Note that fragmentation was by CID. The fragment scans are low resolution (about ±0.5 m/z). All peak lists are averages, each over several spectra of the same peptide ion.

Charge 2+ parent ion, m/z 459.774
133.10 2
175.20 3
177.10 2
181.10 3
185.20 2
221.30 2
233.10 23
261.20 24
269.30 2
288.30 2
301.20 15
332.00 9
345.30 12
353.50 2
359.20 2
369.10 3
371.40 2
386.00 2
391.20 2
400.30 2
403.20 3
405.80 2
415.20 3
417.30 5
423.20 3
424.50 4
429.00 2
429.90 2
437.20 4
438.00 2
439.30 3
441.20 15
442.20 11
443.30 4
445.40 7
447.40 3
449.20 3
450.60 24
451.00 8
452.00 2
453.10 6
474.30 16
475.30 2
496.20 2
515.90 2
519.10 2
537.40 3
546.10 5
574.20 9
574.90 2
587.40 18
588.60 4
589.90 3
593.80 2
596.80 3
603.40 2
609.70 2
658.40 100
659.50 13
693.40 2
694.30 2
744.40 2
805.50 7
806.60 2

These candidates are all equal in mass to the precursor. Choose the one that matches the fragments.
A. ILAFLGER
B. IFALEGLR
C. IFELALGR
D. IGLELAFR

Answer: B
The b and y ion matches total 6 for A, 13 for B, 8 for C and 4 for D.

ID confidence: very high, 99%
What each peak is: y1 175.20; y2 288.30; y3 345.30; y4 474.30; y5 587.40; y6 658.40; y7 805.50; b2 261.20; b4 445.40; b7 744.40; a2 233.10; a4 417.30; a6 603.40; prec-H2O++ 450.60; y4 13C 475.30; y5 13C 588.60; y6 13C 659.50; y7 13C 806.60